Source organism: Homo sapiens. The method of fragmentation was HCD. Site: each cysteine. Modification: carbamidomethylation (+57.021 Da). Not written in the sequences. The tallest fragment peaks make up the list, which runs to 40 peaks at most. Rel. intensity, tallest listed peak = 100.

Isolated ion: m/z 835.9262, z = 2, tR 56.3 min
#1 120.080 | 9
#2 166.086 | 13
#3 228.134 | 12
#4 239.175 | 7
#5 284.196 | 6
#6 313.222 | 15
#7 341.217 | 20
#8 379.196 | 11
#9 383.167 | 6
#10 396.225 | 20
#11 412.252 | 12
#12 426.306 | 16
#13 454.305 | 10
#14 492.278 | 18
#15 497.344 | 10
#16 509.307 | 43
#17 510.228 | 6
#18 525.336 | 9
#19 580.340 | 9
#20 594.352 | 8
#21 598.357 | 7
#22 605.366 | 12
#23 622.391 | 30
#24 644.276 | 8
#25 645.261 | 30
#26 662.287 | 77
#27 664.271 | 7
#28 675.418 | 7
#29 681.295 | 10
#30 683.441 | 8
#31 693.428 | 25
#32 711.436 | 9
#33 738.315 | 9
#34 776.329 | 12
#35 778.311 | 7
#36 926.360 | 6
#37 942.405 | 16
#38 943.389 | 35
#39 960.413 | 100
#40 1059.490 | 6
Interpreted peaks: 166.086 is y1 +F, 662.287 is y7, 776.329 is y8 +N, 960.413 is y10 +PS, 1059.490 is y11 +V, 228.134 is b3 +GLG, 341.217 is b4 +L, 454.305 is b5 +L, 525.336 is b6 +A, 711.436 is b8 +SV, 645.261 is y7-NH3, 942.405 is y10-H2O, 943.389 is y10-NH3, 693.428 is b8-H2O, 313.222 is a4, 426.306 is a5, 497.344 is a6, 683.441 is a8, 284.196 is internal LGL, 383.167 is internal NPNG, 510.228 is internal PSNPN, 120.080 is Imm-F
Putative IDs:
#1 GLGLLASVPSNPNGNGGF (secure)
Chemical formula: C73H115N21O24
Monoisotopic mass: 1669.8424 Da
Matched intensity: 66%
Observed mass: 1669.838 Da
Order not shown by the fragments: G1-G3, P9-S10, P12-G17